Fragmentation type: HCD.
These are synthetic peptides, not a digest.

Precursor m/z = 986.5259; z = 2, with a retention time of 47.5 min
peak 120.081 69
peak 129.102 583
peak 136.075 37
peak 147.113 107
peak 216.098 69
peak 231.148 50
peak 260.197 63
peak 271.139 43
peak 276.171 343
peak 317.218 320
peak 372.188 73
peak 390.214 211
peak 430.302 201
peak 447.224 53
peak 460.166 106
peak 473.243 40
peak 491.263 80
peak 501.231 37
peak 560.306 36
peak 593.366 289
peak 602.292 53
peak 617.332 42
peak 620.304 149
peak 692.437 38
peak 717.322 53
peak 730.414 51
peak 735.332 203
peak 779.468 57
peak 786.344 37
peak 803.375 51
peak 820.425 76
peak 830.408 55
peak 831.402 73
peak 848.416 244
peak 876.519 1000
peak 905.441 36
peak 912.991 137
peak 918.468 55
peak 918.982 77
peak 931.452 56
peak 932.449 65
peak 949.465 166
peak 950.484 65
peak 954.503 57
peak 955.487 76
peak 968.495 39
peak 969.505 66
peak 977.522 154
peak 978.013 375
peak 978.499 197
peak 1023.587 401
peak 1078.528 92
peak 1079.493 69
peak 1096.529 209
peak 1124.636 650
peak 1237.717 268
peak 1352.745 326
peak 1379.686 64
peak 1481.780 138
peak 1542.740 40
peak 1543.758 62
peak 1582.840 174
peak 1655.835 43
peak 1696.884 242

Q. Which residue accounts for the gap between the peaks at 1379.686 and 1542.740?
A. For a gap of 163.054, the match is tyrosine (Y), with residue mass 163.063.

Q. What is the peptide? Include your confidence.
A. FKNTEDITFPSVYIGLK
Match probability: 99%

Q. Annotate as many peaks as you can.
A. 120.081 -> imm. F, 129.102 -> y1-H2O, 136.075 -> imm. Y, 147.113 -> y1, 216.098 -> internal NT, 260.197 -> y2, 276.171 -> b2, 317.218 -> y3, 390.214 -> b3, 430.302 -> y4, 447.224 -> internal PSVY, 460.166 -> internal NTED, 491.263 -> b4, 560.306 -> internal PSVYI, 593.366 -> y5, 602.292 -> b5-H2O, 617.332 -> internal PSVYIG, 620.304 -> b5, 692.437 -> y6, 717.322 -> b6-H2O, 735.332 -> b6, 779.468 -> y7, 820.425 -> a7, 830.408 -> b7-H2O, 848.416 -> b7, 876.519 -> y8, 912.991 -> y16 2+, 931.452 -> b8-H2O, 932.449 -> b8-H2O isotope, 949.465 -> b8, 977.522 -> parent-H2O 2+, 978.013 -> parent-NH3 2+, 1023.587 -> y9, 1078.528 -> b9-H2O, 1096.529 -> b9, 1124.636 -> y10, 1237.717 -> y11, 1352.745 -> y12, 1379.686 -> b12, 1481.780 -> y13, 1542.740 -> b13, 1582.840 -> y14, 1655.835 -> b14, 1696.884 -> y15

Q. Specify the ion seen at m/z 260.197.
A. Ion y2 is the peak at m/z 260.197: the last 2 residues (LK), charge 1+.